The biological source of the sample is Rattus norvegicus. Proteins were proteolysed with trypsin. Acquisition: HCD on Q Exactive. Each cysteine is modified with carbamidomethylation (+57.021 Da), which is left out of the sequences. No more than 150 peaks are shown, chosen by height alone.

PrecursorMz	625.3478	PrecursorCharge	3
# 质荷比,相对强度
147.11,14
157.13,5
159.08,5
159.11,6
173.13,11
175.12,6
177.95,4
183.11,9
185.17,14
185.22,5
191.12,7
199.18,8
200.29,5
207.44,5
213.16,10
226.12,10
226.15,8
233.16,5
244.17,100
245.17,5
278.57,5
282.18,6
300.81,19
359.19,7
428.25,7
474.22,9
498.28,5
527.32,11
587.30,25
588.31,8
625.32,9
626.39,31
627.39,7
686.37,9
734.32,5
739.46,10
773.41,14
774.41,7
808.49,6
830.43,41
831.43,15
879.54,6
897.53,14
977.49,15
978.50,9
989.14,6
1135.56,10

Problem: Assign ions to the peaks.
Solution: 147.11 y1+ | 244.17 y2+ | 359.19 y3+ | 474.22 y4+ | 587.30 y5+ | 686.37 y6+ | 773.41 y7+ | 830.43 y8+ | 977.49 y9+ | 1135.56 y11+ | 428.25 b4+ | 527.32 b5+ | 739.46 b7+ | 897.53 b9+ | 226.15 y2-H2O+ | 808.49 b8-H2O+ | 879.54 b9-H2O+ | 159.08 internal-SA | 185.17 internal-VI-CO | 213.16 internal-VI | 245.17 y2+ isotope | 588.31 y5+ isotope | 831.43 y8+ isotope

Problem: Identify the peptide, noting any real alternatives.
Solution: LKADVVISAFGSVLDDPK (prob. 0.99)

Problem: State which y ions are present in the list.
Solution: y1, y2, y3, y4, y5, y6, y7, y8, y9 and y11.

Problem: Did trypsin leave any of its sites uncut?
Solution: n = 1; after K2.